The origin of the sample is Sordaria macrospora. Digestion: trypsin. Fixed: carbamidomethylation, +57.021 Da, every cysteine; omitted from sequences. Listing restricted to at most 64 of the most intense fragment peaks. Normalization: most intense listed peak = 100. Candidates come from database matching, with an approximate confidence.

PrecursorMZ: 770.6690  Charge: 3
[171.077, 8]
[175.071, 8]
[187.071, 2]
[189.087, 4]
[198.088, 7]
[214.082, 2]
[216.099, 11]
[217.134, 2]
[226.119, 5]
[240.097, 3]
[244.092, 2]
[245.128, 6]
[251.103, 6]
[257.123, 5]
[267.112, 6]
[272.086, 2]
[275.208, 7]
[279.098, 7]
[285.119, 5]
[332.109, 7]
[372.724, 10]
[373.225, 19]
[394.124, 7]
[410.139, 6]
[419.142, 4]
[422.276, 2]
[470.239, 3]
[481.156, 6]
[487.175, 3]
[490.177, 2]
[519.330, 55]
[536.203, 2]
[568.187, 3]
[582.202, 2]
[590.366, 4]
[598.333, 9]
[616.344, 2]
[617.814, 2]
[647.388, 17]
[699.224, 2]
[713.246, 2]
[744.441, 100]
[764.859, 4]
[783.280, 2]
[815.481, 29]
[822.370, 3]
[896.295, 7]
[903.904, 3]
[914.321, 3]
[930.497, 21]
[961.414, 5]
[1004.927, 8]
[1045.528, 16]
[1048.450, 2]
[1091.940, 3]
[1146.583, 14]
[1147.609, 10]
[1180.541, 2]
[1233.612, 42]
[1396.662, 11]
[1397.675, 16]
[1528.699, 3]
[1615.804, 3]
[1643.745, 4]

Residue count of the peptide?
It has 22 residues.

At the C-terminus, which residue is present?
The residue is lysine (K).

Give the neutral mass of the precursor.
2308.985 Da, calculated as (m/z − 1.00728) × 3.

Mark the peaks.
{"275.21": "y2 +KK", "422.28": "y3 +F", "519.33": "y4 +P", "590.37": "y5 +A", "647.39": "y6 +G", "744.44": "y7 +P", "372.72": "y7^2+", "815.48": "y8 +A", "930.50": "y9 +D", "1045.53": "y10 +D", "1146.58": "y11 +T", "1233.61": "y12 +S", "216.10": "b3 +AGS", "783.28": "b8", "914.32": "b9 +M", "198.09": "b3-H2O", "285.12": "b4-H2O", "487.18": "b6-H2O", "171.08": "internal ST-H2O", "175.07": "internal SS", "187.07": "internal DA", "189.09": "internal ST", "217.13": "internal PF-CO", "226.12": "internal APG", "245.13": "internal PF", "251.10": "internal YS", "279.10": "internal DY", "332.11": "internal TDD", "373.23": "internal PFK", "394.12": "internal DYD", "410.14": "internal YDM", "419.14": "internal STDD", "470.24": "internal PGAPF", "481.16": "internal SDYD", "598.33": "internal PGAPFK"}

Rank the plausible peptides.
{"AGSSSDYDMYSTDDAPGAPFKK": "99%"}